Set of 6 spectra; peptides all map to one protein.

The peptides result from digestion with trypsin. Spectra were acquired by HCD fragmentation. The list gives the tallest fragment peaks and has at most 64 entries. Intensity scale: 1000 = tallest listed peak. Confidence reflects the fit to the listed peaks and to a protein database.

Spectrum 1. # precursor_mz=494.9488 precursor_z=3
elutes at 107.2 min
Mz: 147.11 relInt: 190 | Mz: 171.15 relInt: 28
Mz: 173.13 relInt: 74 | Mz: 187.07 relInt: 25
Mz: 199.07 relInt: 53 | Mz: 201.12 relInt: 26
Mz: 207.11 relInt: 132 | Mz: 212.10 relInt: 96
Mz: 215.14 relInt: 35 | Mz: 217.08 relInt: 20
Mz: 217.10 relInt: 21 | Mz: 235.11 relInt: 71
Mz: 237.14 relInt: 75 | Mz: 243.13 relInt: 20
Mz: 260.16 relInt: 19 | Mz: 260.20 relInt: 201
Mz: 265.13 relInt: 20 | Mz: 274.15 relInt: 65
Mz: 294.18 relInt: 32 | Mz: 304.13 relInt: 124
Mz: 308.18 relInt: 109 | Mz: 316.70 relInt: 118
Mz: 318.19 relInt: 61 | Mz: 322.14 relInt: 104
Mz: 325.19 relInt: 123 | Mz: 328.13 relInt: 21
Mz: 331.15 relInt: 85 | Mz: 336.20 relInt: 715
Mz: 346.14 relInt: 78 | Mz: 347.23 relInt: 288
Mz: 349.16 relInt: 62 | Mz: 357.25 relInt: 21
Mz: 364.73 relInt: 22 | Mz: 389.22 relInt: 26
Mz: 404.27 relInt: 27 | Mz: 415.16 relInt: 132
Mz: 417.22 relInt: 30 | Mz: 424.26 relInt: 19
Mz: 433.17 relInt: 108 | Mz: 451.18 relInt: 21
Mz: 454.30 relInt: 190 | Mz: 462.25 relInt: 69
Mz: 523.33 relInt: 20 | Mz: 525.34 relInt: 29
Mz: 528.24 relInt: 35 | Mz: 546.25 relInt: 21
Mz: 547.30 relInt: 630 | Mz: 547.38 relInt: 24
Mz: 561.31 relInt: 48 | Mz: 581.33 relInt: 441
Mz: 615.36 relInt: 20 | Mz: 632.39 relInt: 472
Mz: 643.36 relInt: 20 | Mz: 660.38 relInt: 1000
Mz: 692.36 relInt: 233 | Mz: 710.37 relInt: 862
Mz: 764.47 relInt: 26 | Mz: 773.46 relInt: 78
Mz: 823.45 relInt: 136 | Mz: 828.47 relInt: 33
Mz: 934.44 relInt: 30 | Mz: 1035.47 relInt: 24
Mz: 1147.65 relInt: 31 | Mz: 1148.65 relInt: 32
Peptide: VVHPNLLESFSLK
Certainty: 0.99
Assigned peaks: 147.11 -> y1 | 171.15 -> a2 | 173.13 -> int. SL-CO | 199.07 -> int. ES-H2O | 201.12 -> int. SL | 207.11 -> int. SF-CO | 212.10 -> int. PN | 215.14 -> int. LE-CO | 217.08 -> int. ES | 217.10 -> int. SF-H2O | 235.11 -> int. SF | 237.14 -> int. VH | 243.13 -> int. LE | 260.20 -> y2 | 274.15 -> b5²⁺ | 304.13 -> int. SFS-H2O | 318.19 -> b3-H2O | 322.14 -> int. SFS | 325.19 -> int. PNL | 336.20 -> b3 | 347.23 -> y3 | 349.16 -> int. HPN | 451.18 -> int. ESFS | 462.25 -> int. HPNL | 547.30 -> b5 | 581.33 -> y5 | 632.39 -> a6 | 643.36 -> b6-NH3 | 660.38 -> b6 | 692.36 -> y6-H2O | 710.37 -> y6 | 773.46 -> b7 | 823.45 -> y7
Likely interfering peptide: GEIAGMVGM[Oxidation]VAPPLK (3+, m/z 495.93): 187.07 -> b2 | 357.25 -> y3 | 454.30 -> y4 | 525.34 -> y5 | 828.47 -> y8

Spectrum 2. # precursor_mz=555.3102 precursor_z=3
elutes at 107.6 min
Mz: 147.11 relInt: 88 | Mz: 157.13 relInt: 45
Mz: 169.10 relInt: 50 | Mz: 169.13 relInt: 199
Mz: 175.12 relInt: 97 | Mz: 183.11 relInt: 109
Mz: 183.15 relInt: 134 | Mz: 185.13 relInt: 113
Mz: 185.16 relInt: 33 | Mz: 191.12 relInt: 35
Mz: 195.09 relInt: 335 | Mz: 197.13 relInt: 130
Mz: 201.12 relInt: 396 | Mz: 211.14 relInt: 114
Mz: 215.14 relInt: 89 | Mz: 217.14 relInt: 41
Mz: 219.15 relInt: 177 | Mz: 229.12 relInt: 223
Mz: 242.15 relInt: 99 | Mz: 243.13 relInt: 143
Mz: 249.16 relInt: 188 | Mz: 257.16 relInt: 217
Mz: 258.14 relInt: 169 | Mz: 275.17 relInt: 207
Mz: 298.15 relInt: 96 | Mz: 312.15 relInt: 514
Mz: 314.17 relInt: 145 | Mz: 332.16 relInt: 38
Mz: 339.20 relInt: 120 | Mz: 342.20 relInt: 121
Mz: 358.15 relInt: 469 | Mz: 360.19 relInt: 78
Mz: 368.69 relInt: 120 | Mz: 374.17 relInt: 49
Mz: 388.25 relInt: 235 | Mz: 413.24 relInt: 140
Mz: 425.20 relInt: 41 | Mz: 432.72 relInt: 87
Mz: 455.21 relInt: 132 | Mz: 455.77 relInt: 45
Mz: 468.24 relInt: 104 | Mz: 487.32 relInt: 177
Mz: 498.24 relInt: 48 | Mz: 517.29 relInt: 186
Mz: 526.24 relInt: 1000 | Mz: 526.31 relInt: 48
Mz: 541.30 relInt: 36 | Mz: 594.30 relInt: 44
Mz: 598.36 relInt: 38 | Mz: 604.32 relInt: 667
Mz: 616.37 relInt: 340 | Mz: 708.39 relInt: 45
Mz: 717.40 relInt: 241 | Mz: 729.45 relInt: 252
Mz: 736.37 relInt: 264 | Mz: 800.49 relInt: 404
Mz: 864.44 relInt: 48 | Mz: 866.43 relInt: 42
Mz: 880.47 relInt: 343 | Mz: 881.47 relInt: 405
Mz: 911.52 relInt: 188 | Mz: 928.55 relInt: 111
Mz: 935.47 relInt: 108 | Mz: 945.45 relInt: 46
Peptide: GHYPAPLQALEVIQK
Certainty: 0.99
Assigned peaks: 147.11 -> y1 | 157.13 -> int. AL-CO | 169.10 -> int. PA | 183.15 -> int. PL-CO | 185.13 -> int. AL | 195.09 -> b2 | 211.14 -> int. PL | 215.14 -> int. LE-CO | 242.15 -> int. LQ | 243.13 -> int. LE | 257.16 -> y2-H2O | 258.14 -> y2-NH3 | 275.17 -> y2 | 312.15 -> b6²⁺ | 314.17 -> int. ALE | 332.16 -> int. YPA | 339.20 -> int. PLQ | 342.20 -> int. LEV | 358.15 -> b3 | 368.69 -> b7²⁺ | 388.25 -> y3 | 413.24 -> int. ALEV | 432.72 -> b8²⁺ | 455.21 -> b4 | 455.77 -> y8-H2O²⁺ | 468.24 -> b9²⁺ | 487.32 -> y4 | 498.24 -> a5 | 526.24 -> b5 | 598.36 -> y5-H2O | 616.37 -> y5 | 729.45 -> y6 | 736.37 -> b7 | 800.49 -> y7 | 864.44 -> b8 | 911.52 -> y8-NH3 | 928.55 -> y8 | 935.47 -> b9
Likely interfering peptide: EVYLSGWVR (2+, m/z 554.79): 175.12 -> y1 | 229.12 -> b2 | 517.29 -> y4 | 604.32 -> y5 | 717.40 -> y6 | 880.47 -> y7

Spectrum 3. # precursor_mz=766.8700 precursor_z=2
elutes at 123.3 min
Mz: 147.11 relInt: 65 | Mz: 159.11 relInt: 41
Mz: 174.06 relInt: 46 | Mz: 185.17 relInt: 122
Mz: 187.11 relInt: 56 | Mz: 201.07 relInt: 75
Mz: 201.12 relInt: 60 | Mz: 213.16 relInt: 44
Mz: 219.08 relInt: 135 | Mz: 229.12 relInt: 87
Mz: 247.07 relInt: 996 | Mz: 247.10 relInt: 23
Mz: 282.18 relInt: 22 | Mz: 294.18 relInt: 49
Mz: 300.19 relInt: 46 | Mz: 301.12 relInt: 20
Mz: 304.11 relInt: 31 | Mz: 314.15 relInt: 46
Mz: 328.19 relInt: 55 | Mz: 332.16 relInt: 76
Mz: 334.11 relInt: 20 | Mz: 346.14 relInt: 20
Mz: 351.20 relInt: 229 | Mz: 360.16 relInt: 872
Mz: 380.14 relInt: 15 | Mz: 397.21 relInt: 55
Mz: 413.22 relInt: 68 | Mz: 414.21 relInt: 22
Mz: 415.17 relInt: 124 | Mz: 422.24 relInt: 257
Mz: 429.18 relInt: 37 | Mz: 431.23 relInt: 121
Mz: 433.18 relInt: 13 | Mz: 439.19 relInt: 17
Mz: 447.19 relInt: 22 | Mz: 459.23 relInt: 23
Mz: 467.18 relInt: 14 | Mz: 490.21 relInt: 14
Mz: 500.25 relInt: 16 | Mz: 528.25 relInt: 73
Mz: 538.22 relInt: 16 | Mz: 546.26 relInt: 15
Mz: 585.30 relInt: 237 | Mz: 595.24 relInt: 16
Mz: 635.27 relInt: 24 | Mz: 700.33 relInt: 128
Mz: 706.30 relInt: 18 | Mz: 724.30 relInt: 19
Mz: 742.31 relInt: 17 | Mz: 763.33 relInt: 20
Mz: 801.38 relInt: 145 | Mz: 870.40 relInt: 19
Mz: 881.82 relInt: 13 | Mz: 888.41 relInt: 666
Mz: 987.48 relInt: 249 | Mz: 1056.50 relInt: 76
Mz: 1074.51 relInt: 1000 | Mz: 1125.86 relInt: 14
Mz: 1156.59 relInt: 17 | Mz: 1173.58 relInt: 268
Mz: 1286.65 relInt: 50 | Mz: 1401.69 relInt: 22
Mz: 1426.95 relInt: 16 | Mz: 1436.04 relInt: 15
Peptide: MDLVSVSTDYAGFK
Certainty: 0.99
Assigned peaks: 147.11 -> y1 | 159.11 -> int. VS-CO | 185.17 -> int. LV-CO | 187.11 -> int. VS | 201.12 -> int. DL-CO | 213.16 -> int. LV | 219.08 -> a2 | 229.12 -> int. DL | 247.07 -> b2 | 282.18 -> int. LVS-H2O | 294.18 -> y2 | 300.19 -> int. LVS | 304.11 -> int. STD | 328.19 -> int. DLV | 332.16 -> a3 | 351.20 -> y3 | 360.16 -> b3 | 380.14 -> int. TDY | 422.24 -> y4 | 431.23 -> a4 | 459.23 -> b4 | 467.18 -> int. STDY | 528.25 -> b5-H2O | 546.26 -> b5 | 585.30 -> y5 | 700.33 -> y6 | 801.38 -> y7 | 870.40 -> y8-H2O | 888.41 -> y8 | 987.48 -> y9 | 1056.50 -> y10-H2O | 1074.51 -> y10 | 1173.58 -> y11 | 1286.65 -> y12 | 1401.69 -> y13

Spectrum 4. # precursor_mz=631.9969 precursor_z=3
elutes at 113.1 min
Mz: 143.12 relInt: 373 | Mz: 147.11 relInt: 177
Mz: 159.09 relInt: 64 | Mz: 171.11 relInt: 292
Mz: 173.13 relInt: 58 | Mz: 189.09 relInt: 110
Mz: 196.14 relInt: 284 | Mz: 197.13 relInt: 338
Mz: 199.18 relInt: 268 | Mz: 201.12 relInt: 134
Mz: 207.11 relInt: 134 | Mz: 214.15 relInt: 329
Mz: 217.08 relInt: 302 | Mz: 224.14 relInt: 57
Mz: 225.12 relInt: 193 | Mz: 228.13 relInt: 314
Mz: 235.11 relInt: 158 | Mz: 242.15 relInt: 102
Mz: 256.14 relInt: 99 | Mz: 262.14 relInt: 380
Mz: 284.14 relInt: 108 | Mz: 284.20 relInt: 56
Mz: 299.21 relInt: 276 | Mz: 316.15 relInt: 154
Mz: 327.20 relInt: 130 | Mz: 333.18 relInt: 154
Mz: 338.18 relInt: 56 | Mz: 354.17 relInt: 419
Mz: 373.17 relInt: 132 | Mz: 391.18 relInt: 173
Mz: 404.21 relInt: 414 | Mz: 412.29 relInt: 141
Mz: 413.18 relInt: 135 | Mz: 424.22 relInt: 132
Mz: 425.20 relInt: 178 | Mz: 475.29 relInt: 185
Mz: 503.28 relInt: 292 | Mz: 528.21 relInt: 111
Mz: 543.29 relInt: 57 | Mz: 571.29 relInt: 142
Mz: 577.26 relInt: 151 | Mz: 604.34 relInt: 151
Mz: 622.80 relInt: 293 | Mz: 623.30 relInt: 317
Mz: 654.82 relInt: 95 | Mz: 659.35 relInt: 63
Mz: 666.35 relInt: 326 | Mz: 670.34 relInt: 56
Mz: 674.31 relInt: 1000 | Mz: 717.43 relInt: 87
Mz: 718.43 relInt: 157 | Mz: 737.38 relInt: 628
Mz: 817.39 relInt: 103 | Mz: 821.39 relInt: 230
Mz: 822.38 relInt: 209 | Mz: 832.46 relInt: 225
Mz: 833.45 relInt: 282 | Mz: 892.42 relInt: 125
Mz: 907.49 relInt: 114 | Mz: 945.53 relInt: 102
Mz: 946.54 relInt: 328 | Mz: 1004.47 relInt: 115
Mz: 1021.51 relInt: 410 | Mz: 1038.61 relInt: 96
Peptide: GLGVLGAGTM[Oxidation]GGGIAYVAADK
Certainty: 0.99
Assigned peaks: 143.12 -> a2 | 147.11 -> y1 | 171.11 -> b2 | 228.13 -> b3 | 242.15 -> int. LGA | 262.14 -> y2 | 299.21 -> a4 | 316.15 -> y3-NH3 | 327.20 -> b4 | 333.18 -> y3 | 404.21 -> y4 | 503.28 -> y5 | 654.82 -> y14-H2O²⁺ | 666.35 -> y6 | 737.38 -> y7 | 832.46 -> y8-H2O | 833.45 -> y8-NH3 | 907.49 -> y9

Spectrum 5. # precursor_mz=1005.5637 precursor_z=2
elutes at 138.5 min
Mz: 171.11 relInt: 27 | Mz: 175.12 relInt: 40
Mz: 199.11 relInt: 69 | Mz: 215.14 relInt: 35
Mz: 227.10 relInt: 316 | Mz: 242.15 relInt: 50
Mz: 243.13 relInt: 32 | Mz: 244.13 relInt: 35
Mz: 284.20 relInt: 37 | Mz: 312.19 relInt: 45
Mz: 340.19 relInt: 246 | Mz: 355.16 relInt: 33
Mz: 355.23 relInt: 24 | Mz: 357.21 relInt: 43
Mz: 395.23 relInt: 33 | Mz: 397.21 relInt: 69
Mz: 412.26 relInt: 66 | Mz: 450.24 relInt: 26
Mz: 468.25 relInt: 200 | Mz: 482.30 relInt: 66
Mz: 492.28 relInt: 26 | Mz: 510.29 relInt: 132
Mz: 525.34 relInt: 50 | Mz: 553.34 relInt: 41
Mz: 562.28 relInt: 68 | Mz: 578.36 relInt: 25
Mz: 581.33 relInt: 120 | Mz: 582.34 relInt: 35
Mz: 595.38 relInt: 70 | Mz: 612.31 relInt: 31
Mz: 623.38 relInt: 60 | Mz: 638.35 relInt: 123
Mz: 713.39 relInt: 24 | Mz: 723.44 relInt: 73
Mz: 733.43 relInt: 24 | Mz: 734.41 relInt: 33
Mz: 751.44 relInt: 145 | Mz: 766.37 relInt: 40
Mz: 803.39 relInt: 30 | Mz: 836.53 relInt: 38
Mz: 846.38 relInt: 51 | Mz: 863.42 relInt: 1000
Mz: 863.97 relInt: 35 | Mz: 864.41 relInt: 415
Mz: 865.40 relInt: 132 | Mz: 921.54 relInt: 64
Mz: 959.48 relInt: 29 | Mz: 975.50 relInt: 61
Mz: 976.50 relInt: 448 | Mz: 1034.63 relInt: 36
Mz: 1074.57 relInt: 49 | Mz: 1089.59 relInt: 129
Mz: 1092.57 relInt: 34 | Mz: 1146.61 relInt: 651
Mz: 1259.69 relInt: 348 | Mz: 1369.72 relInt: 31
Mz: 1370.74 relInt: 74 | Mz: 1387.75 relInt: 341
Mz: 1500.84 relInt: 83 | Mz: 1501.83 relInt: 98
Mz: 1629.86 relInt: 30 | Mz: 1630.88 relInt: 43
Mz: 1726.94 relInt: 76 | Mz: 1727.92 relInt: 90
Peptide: IGLPEIQLGILPGFGGC[Carbamidomethyl]IR
Certainty: 0.99
Assigned peaks: 171.11 -> b2 | 175.12 -> y1 | 199.11 -> int. PE-CO | 215.14 -> int. EI-CO | 227.10 -> int. PE | 242.15 -> int. IQ | 243.13 -> int. EI | 284.20 -> b3 | 340.19 -> int. LPE | 355.23 -> int. IQL | 397.21 -> int. GLPE | 412.26 -> int. IQLG | 468.25 -> int. PEIQ | 482.30 -> a5 | 492.28 -> b5-H2O | 510.29 -> b5 | 562.28 -> y5 | 581.33 -> int. PEIQL | 595.38 -> a6 | 623.38 -> b6 | 638.35 -> int. PEIQLG | 723.44 -> a7 | 733.43 -> b7-H2O | 734.41 -> b7-NH3 | 751.44 -> b7 | 863.42 -> y8 | 863.97 -> y16²⁺ | 921.54 -> b9 | 959.48 -> y9-NH3 | 976.50 -> y9 | 1034.63 -> b10 | 1089.59 -> y10 | 1146.61 -> y11 | 1259.69 -> y12 | 1370.74 -> y13-NH3 | 1387.75 -> y13 | 1500.84 -> y14 | 1726.94 -> y16 | 1727.92 -> y16 iso1

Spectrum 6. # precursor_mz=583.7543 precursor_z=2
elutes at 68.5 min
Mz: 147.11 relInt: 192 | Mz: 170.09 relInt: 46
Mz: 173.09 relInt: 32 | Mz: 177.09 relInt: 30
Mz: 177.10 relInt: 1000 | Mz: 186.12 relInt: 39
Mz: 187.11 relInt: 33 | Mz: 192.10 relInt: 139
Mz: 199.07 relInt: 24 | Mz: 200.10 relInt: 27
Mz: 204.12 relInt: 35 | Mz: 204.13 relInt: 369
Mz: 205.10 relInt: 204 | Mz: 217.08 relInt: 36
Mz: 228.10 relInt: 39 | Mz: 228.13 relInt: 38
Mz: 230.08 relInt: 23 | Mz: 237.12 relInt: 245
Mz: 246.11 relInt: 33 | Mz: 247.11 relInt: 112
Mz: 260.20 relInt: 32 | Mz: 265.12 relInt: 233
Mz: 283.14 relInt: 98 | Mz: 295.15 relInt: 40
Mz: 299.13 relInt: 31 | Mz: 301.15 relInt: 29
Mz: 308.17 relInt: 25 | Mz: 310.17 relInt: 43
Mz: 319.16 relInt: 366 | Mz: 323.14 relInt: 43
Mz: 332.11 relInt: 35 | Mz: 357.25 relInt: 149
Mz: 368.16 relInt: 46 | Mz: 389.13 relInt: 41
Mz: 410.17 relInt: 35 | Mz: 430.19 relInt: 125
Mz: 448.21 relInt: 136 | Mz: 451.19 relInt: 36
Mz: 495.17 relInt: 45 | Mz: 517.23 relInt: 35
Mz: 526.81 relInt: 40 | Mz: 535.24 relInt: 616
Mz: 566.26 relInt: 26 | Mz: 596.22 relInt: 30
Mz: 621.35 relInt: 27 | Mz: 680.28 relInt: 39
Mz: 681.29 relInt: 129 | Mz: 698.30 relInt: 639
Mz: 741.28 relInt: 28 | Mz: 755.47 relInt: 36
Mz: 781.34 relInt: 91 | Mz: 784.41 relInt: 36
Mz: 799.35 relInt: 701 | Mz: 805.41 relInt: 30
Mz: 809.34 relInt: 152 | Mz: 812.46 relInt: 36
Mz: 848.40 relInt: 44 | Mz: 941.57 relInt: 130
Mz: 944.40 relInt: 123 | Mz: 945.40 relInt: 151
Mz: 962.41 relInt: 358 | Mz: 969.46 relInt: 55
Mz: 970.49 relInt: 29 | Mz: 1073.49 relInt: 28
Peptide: GFYTYSEDGK
Certainty: 0.99
Assigned peaks: 147.11 -> y1 | 177.10 -> a2 | 186.12 -> y2-H2O | 187.11 -> y2-NH3 | 199.07 -> int. SE-H2O | 204.13 -> y2 | 205.10 -> b2 | 217.08 -> int. SE | 237.12 -> int. YT-CO | 247.11 -> int. YT-H2O | 265.12 -> int. YT | 301.15 -> y3-H2O | 319.16 -> y3 | 332.11 -> int. SED | 368.16 -> b3 | 389.13 -> int. SEDG | 430.19 -> y4-H2O | 448.21 -> y4 | 451.19 -> b4-H2O | 495.17 -> int. YSED | 517.23 -> y5-H2O | 535.24 -> y5 | 680.28 -> y6-H2O | 698.30 -> y6 | 781.34 -> y7-H2O | 799.35 -> y7 | 944.40 -> y8-H2O | 962.41 -> y8

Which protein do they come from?
enoyl-CoA hydratase (B9G79_09875, A0A1Z3N8R3, Bdellovibrio bacteriovorus).

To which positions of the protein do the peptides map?
IGLPEIQLGILPGFGGCIR (134-152), VVHPNLLESFSLK (186-198), GHYPAPLQALEVIQK (248-262), GLGVLGAGTMGGGIAYVAADK (320-340), MDLVSVSTDYAGFK (383-396), GFYTYSEDGK (591-600).

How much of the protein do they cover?
92 of the 717 residues, or 13%.